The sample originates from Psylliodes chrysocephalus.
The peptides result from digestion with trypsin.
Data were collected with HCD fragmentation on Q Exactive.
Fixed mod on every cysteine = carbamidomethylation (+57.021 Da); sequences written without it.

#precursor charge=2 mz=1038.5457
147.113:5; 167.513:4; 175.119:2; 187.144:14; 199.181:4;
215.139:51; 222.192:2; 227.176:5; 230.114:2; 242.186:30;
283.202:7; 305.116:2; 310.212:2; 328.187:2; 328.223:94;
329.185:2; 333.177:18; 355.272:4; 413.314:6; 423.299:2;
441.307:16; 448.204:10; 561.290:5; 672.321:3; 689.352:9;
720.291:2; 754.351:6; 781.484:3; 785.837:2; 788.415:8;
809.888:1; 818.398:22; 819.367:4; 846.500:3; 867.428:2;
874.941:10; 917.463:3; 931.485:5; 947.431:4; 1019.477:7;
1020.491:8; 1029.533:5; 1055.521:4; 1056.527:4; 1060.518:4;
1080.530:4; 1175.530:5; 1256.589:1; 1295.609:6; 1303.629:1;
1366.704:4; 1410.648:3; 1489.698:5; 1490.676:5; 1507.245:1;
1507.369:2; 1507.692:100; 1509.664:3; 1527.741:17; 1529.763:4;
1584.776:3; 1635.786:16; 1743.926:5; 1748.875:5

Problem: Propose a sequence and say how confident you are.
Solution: TLIIKPDNTYEVQIDGEK
Probability correct: 99%

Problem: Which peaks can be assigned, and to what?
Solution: 147.11 -> y1, 187.14 -> a2, 199.18 -> LI-CO internal, 215.14 -> b2, 227.18 -> LI internal, 242.19 -> IK internal, 310.21 -> b3-H2O, 328.22 -> b3, 333.18 -> y3, 355.27 -> IIK internal, 413.31 -> a4, 423.30 -> b4-H2O, 441.31 -> b4, 448.20 -> y4, 561.29 -> y5, 672.32 -> y6-NH3, 689.35 -> y6, 754.35 -> y13++, 781.48 -> b7, 788.42 -> y7, 809.89 -> y14-NH3++, 818.40 -> y14++, 874.94 -> y15++, 917.46 -> y8, 931.49 -> y16++, 1029.53 -> parent-H2O++, 1080.53 -> y9, 1295.61 -> y11, 1410.65 -> y12, 1489.70 -> y13-H2O, 1490.68 -> y13-NH3, 1507.69 -> y13, 1635.79 -> y14, 1743.93 -> b15, 1748.88 -> y15

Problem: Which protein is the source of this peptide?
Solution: Calreticulin (PSYICH_LOCUS3617, A0A9P0CJQ3), residues 172 to 189.

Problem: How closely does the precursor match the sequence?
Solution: That is an error of -0.9 ppm, since the calculated m/z is 1038.5466.

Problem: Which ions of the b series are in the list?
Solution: b2, b3, b4, b7 and b15.